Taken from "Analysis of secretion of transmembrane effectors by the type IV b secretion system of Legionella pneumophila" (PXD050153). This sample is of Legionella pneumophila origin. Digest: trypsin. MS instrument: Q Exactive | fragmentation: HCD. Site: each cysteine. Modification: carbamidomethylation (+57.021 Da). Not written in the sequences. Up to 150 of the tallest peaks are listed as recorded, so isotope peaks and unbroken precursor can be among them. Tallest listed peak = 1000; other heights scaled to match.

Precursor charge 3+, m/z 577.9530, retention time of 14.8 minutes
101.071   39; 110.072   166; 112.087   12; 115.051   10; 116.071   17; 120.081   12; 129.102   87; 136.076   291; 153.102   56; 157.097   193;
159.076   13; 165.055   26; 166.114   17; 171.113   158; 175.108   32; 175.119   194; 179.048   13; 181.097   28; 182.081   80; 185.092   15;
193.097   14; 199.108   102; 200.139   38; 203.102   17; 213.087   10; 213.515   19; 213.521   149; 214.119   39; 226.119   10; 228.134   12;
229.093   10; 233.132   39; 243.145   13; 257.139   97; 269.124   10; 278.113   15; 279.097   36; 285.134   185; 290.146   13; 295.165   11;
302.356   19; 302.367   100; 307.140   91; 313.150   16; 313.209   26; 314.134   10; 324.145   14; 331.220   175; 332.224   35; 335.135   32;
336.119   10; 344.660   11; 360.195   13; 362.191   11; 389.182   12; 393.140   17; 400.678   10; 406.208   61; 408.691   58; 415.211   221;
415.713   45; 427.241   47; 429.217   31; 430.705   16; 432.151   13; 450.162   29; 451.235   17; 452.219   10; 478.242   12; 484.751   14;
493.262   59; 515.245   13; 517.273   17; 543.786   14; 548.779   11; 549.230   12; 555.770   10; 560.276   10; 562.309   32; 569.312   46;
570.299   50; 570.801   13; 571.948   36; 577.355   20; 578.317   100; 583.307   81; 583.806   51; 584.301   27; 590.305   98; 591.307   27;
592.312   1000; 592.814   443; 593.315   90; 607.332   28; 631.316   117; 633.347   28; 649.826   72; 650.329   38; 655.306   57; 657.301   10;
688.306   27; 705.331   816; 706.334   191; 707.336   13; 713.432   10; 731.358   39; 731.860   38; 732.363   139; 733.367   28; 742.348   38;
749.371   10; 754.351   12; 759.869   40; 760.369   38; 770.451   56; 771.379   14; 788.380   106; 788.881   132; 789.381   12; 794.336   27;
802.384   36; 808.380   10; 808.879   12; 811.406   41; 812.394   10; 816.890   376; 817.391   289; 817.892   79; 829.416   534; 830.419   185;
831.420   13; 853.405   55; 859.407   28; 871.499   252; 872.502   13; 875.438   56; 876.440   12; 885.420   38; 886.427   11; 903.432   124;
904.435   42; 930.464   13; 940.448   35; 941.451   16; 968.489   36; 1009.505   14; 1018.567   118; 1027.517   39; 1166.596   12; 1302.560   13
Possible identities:
  RVGGGYDPTPTNNIDR, probability 99%
Mods: none; Elemental formula: C72H114N24O26; Calculated monoisotopic mass: 1730.8336 Da; Error: +2.1 ppm; Intensity explained: 39%; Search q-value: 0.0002; Precursor neutral mass: 1730.837 Da; Order taken from the database: V2-G5, N13-I14
Assigned peaks: {"175.12": "y1", "290.15": "y2", "517.27": "y4", "631.32": "y5", "732.36": "y6", "829.42": "y7", "415.21": "y7^2", "930.46": "y8", "1027.52": "y9", "788.38": "y15^2", "427.24": "b5", "590.31": "b6", "705.33": "b7", "802.38": "b8", "903.43": "b9", "452.22": "b9^2", "811.41": "y7-H2O", "812.39": "y7-NH3", "406.21": "y7-H2O^2", "1009.51": "y9-H2O", "120.08": "b2-NH3^2", "688.31": "b7-NH3", "885.42": "b9-H2O", "562.31": "a6", "875.44": "a9", "571.95": "prec-H2O^3", "214.12": "internal VGG", "278.11": "internal GGY", "313.15": "internal PTN", "314.13": "internal DPT", "335.14": "internal GGGY", "336.12": "internal GYD", "393.14": "internal GGYD", "655.31": "internal PTNNID", "112.09": "R-NH3 immonium", "136.08": "Y immonium", "415.71": "y7^2 13C", "591.31": "b6 13C", "706.33": "b7 13C", "707.34": "b7 13C2", "733.37": "y6 13C", "788.88": "y15^2 13C", "789.38": "y15^2 13C2", "830.42": "y7 13C", "831.42": "y7 13C2", "876.44": "a9 13C", "886.43": "b9-H2O 13C", "904.44": "b9 13C"}